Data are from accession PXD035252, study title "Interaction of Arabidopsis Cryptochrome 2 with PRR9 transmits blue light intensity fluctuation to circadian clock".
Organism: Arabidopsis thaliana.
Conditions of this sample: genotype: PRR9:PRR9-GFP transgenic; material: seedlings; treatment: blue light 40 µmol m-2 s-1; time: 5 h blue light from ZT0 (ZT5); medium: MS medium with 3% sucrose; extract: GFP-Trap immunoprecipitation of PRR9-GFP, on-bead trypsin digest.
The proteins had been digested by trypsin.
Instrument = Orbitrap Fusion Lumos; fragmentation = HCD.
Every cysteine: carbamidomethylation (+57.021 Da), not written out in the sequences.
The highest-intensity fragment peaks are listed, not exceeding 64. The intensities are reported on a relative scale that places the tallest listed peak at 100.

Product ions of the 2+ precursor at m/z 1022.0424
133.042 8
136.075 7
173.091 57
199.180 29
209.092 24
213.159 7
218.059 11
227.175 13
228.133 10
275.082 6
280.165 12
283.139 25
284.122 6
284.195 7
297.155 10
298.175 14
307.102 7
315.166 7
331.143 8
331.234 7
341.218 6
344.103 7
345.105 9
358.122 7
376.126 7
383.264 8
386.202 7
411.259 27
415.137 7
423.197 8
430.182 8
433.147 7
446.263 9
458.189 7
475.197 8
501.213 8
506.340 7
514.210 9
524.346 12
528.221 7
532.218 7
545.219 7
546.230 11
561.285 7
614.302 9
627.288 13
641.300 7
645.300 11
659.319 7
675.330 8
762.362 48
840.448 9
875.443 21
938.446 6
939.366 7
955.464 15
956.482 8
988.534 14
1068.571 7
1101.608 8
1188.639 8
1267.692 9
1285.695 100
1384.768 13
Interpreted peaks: 133.042 [Imm-C(cam)]; 199.180 [a2]; 227.175 [b2]; 275.082 [int. GCG]; 280.165 [int. PSL-H2O]; 284.195 [b3]; 297.155 [int. ISN-H2O]; 298.175 [int. PSL]; 315.166 [int. ISN]; 331.143 [int. IGC]; 331.234 [y3]; 345.105 [int. NDD]; 376.126 [int. CGSA]; 411.259 [int. PSLL]; 446.263 [y4]; 458.189 [int. NDDL]; 524.346 [int. PSLLI]; 561.285 [y5]; 641.300 [b7-H2O]; 659.319 [b7]; 675.330 [y6]; 762.362 [y7]; 875.443 [y8]; 956.482 [y19-H2O++]; 988.534 [y9]; 1101.608 [y10]; 1188.639 [y11]; 1267.692 [y12-H2O]; 1285.695 [y12]; 1384.768 [y13]
Interpretation: LIGCGSAVPSLLISNDDLAK
Match confidence: 99%
Molecular formula: C88H151N23O30S | Calculated mass: 2042.0718 Da | Error: -0.8 ppm | Matched intensity: 56% | Backbone bonds with an ion: 13 of 19 | Neutral mass: 2042.070 Da | Order not fixed by the main ion series: C4-A7, L18-K20